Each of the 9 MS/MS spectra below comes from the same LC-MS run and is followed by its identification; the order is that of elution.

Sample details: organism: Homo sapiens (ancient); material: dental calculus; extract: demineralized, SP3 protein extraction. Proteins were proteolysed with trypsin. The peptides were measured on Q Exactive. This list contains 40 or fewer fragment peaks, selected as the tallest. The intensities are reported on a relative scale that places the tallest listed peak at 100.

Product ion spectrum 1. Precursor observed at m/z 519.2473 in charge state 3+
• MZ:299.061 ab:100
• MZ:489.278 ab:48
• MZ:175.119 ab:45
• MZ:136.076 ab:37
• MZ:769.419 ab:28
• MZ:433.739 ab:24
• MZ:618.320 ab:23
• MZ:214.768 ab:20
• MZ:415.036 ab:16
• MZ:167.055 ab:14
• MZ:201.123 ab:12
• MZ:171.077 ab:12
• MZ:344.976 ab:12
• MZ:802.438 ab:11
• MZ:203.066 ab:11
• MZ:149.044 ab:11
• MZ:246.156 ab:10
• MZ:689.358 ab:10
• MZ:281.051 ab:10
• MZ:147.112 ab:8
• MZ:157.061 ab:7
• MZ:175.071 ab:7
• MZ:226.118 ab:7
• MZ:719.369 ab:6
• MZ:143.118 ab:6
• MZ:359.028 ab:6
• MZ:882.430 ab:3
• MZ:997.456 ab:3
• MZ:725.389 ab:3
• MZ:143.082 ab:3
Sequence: SDIDKDYTEGSVAR
Conf.: 99%
Precursor error: +2.5 ppm
Share of listed intensity explained: 38%
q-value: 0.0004
Assigned peaks: 136.076 [Y immonium]; 175.071 [a2]; 175.119 [y1]; 203.066 [b2]; 246.156 [y2]; 489.278 [y5]; 618.320 [y6]; 719.369 [y7]; 882.430 [y8]; 997.456 [y9]

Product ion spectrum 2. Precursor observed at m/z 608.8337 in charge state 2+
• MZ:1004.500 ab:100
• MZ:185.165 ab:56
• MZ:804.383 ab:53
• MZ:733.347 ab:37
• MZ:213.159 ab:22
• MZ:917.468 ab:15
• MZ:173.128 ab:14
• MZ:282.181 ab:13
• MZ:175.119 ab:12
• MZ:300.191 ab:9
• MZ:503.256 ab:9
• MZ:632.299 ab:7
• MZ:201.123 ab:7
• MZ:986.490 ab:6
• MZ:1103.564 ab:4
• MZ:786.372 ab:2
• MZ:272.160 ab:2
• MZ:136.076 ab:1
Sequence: LVSLATEQAER
Conf.: 99%
Precursor error: +5.7 ppm
Share of listed intensity explained: 100%
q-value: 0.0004
Assigned peaks: 173.128 [int(SL-CO)]; 175.119 [y1]; 185.165 [a2]; 201.123 [int(SL)]; 213.159 [b2]; 272.160 [int(SLA)]; 282.181 [b3-H2O]; 300.191 [b3]; 503.256 [y4]; 632.299 [y5]; 733.347 [y6]; 786.372 [y7-H2O]; 804.383 [y7]; 917.468 [y8]; 986.490 [y9-H2O]; 1004.500 [y9]; 1103.564 [y10]

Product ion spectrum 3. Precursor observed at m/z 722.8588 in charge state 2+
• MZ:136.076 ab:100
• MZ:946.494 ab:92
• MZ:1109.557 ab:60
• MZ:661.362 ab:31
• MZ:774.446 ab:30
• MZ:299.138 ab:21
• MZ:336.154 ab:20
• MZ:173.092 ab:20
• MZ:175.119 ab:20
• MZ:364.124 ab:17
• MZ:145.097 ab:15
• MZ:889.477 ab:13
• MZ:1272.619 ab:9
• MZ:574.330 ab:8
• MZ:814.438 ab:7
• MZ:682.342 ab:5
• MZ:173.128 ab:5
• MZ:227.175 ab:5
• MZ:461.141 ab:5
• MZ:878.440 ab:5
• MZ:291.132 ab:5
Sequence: TAYYGDLSTAVQR
Conf.: 99%
Precursor error: +2.5 ppm
Share of listed intensity explained: 85%
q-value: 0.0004
Assigned peaks: 136.076 [Y immonium]; 145.097 [a2]; 173.092 [b2]; 175.119 [y1]; 336.154 [b3]; 574.330 [y5]; 661.362 [y6]; 774.446 [y7]; 889.477 [y8]; 946.494 [y9]; 1109.557 [y10]; 1272.619 [y11]

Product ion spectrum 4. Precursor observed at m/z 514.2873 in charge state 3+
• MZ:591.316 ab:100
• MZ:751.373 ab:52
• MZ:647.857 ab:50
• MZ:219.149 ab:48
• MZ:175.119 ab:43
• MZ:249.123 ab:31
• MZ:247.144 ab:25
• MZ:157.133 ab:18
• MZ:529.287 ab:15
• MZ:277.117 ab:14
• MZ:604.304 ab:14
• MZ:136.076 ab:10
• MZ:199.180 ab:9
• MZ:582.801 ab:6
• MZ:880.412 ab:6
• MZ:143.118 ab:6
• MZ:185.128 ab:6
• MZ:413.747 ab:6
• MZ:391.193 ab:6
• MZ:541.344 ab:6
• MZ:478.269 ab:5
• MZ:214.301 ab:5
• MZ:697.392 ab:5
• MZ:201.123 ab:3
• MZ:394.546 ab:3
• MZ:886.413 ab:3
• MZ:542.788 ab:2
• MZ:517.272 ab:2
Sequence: FVIPEEERPVVAR
Conf.: 99%
Precursor error: -0.6 ppm
Share of listed intensity explained: 60%
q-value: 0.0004
Assigned peaks: 175.119 [y1]; 219.149 [a2]; 247.144 [b2]; 394.546 [y10³⁺]; 413.747 [y7²⁺]; 478.269 [y8²⁺]; 541.344 [y5]; 542.788 [y9²⁺]; 582.801 [y10-NH3²⁺]; 591.316 [y10²⁺]; 647.857 [y11²⁺]; 697.392 [y12²⁺]

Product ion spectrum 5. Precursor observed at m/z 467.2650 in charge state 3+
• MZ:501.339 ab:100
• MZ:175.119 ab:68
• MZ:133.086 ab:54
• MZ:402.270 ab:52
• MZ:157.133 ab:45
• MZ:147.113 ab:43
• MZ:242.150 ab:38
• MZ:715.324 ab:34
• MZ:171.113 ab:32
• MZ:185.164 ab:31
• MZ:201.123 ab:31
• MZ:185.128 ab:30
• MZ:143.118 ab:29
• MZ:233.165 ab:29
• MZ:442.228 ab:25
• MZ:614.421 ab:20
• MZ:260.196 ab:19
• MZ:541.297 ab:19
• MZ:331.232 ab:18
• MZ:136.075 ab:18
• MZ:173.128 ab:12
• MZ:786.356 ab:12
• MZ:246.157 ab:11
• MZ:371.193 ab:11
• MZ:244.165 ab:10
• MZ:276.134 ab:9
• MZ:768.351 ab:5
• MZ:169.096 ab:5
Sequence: TPATATGDAIVAALK
Conf.: 99%
Precursor error: +0.9 ppm
Share of listed intensity explained: 60%
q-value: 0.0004
Assigned peaks: 147.113 [y1]; 157.133 [int(AI-CO)]; 169.096 [int(PA)]; 171.113 [a2]; 185.128 [int(AI)]; 242.150 [a3]; 260.196 [y2]; 331.232 [y3]; 371.193 [b4]; 402.270 [y4]; 442.228 [b5]; 501.339 [y5]; 614.421 [y6]; 715.324 [b8]; 768.351 [b9-H2O]; 786.356 [b9]

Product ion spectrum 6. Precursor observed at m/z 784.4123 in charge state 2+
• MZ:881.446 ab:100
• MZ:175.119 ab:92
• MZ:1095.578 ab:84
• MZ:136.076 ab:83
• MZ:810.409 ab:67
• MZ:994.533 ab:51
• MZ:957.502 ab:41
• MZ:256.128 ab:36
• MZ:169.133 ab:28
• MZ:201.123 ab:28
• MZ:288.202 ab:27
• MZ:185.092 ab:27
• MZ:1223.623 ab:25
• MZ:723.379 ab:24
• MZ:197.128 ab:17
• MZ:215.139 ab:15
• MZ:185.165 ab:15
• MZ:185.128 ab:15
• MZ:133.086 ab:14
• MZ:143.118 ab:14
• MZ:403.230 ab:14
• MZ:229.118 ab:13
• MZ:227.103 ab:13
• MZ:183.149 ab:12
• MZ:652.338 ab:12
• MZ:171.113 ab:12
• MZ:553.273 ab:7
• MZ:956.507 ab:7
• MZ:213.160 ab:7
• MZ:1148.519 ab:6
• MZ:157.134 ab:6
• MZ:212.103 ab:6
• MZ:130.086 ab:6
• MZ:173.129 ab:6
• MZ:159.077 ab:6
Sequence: TTAAQTLASAVSGSFR
Conf.: 99%
Precursor error: +6.3 ppm
Share of listed intensity explained: 63%
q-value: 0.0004
Assigned peaks: 143.118 [int(AV-CO)]; 157.134 [int(LA-CO)]; 159.077 [int(AS)]; 171.113 [int(AV)]; 175.119 [y1]; 185.092 [b2-H2O]; 185.128 [int(LA)]; 197.128 [int(TL-H2O)]; 215.139 [int(TL)]; 256.128 [b3-H2O]; 553.273 [y5]; 652.338 [y6]; 723.379 [y7]; 810.409 [y8]; 881.446 [y9]; 994.533 [y10]; 1095.578 [y11]

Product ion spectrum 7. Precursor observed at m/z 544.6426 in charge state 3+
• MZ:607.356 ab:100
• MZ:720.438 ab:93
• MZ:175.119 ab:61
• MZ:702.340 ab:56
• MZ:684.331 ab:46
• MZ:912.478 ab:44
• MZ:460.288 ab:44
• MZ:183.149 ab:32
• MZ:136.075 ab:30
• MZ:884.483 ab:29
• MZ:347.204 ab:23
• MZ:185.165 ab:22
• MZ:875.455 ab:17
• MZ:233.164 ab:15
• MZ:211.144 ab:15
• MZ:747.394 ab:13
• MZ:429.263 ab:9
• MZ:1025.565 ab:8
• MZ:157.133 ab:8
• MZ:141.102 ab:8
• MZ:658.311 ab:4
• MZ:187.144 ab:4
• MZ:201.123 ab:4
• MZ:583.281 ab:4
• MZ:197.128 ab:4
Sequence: ERDVTTPILFLTAR
Conf.: 90%
Precursor error: +1.0 ppm
Share of listed intensity explained: 81%
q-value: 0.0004
Assigned peaks: 175.119 [y1]; 183.149 [int(PI-CO)]; 201.123 [int(VT)]; 211.144 [int(PI)]; 347.204 [y3]; 460.288 [y4]; 583.281 [b5-H2O]; 607.356 [y5]; 684.331 [b6-H2O]; 702.340 [b6]; 720.438 [y6]; 884.483 [a8]; 912.478 [b8]; 1025.565 [b9]

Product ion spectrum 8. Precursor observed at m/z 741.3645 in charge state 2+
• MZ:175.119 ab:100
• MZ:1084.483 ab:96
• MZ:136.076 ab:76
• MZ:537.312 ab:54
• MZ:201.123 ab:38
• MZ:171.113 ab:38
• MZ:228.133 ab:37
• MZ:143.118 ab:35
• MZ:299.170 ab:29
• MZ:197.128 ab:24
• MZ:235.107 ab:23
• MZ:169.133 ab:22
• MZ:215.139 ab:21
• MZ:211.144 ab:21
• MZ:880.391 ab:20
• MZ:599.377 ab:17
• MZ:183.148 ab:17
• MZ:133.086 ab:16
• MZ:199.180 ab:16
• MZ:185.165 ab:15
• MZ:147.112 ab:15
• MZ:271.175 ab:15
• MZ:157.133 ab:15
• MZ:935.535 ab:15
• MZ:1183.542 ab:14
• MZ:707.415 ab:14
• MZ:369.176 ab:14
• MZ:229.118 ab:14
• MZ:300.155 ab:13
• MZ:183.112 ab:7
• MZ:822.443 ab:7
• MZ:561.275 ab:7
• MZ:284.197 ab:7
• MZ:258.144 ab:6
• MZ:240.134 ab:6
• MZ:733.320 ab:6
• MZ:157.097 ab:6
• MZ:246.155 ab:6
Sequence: VGAAVGFFGDAWER
Conf.: 99%
Precursor error: +3.1 ppm
Share of listed intensity explained: 37%
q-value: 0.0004
Assigned peaks: 157.097 [b2]; 175.119 [y1]; 228.133 [b3]; 271.175 [a4]; 299.170 [b4]; 561.275 [y4]; 733.320 [y6]; 880.391 [y7]; 1084.483 [y9]; 1183.542 [y10]

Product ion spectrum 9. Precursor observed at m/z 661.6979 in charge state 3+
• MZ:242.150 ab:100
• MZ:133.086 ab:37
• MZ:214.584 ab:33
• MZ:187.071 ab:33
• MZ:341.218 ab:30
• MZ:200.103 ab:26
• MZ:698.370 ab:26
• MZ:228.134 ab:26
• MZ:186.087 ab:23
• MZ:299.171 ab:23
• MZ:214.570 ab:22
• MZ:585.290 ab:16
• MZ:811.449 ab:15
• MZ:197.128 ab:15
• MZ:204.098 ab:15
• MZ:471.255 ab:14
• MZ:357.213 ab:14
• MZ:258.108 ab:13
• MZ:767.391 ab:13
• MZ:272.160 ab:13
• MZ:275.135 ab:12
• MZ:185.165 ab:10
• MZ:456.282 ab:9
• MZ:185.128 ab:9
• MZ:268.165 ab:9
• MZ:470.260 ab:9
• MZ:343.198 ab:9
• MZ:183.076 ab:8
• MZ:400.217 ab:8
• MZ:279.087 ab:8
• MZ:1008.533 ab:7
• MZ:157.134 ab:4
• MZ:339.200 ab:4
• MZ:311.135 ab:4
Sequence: GALVEDIINTVAITAVQAQG
Conf.: 90%
Precursor error: +1.7 ppm
Share of listed intensity explained: 69%
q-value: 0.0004
Assigned peaks: 157.134 [int(AL-CO)]; 185.128 [int(AL)]; 186.087 [y2-H2O]; 187.071 [y2-NH3]; 200.103 [int(QA)]; 204.098 [y2]; 228.134 [int(IN)]; 242.150 [b3]; 258.108 [y3-NH3]; 272.160 [int(TVA)]; 275.135 [y3]; 299.171 [int(AVQ)]; 341.218 [b4]; 357.213 [int(AITA)]; 400.217 [int(TAVQ)]; 470.260 [b5]; 585.290 [b6]; 698.370 [b7]; 811.449 [b8]; 1008.533 [b10-H2O]